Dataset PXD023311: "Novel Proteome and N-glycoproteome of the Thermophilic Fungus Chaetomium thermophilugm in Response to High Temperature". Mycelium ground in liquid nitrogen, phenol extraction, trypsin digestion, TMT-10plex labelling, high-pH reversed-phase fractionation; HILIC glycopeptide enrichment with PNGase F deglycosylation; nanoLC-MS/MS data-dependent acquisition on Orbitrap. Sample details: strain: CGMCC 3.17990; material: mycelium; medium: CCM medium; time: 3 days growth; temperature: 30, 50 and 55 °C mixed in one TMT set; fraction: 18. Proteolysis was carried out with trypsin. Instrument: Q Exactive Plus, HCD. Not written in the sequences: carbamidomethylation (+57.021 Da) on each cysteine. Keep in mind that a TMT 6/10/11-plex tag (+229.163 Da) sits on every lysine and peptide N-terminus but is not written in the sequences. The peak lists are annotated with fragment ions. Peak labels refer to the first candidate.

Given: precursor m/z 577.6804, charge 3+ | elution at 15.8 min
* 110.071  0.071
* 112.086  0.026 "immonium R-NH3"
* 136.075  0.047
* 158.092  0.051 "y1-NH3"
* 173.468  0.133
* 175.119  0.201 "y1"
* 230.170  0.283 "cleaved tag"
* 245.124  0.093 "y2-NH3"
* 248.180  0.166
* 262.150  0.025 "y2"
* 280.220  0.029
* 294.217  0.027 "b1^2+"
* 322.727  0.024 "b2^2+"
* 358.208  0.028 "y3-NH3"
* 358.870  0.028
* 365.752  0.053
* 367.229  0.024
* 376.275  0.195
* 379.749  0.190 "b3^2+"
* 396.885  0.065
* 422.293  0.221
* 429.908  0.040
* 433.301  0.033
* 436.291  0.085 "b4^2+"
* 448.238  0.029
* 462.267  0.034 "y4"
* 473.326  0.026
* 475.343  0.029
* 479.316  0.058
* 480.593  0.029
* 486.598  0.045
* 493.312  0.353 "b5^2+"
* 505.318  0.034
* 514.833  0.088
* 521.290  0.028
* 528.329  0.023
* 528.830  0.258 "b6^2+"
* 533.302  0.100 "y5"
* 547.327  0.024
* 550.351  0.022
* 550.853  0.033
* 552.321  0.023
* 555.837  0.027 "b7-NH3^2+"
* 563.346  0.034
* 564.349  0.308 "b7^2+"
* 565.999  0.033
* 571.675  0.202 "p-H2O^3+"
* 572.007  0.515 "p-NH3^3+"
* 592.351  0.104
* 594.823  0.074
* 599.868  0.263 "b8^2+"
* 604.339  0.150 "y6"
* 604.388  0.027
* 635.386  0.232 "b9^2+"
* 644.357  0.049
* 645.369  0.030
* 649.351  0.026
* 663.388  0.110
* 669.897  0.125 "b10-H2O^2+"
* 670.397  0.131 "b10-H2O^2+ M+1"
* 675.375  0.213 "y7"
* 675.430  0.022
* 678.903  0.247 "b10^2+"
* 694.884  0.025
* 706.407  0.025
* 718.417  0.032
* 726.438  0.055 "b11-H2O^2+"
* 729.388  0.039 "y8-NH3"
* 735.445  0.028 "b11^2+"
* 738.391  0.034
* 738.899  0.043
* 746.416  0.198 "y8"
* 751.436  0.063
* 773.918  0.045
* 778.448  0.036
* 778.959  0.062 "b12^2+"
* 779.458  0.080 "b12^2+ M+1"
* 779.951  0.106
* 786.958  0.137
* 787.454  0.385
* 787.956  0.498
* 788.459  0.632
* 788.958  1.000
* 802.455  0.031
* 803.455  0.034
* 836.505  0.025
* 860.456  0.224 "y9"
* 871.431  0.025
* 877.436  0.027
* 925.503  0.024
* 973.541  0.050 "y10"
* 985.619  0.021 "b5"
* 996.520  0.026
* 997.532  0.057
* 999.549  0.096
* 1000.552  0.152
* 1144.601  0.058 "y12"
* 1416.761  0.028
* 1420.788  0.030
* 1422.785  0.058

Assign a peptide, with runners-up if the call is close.
KGNLNAAAASLSR, probability 0.99

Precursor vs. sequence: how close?
The theoretical m/z is 577.6808, which gives an error of -0.6 ppm.

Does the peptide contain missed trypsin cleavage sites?
Number missed: 1, directly after K1.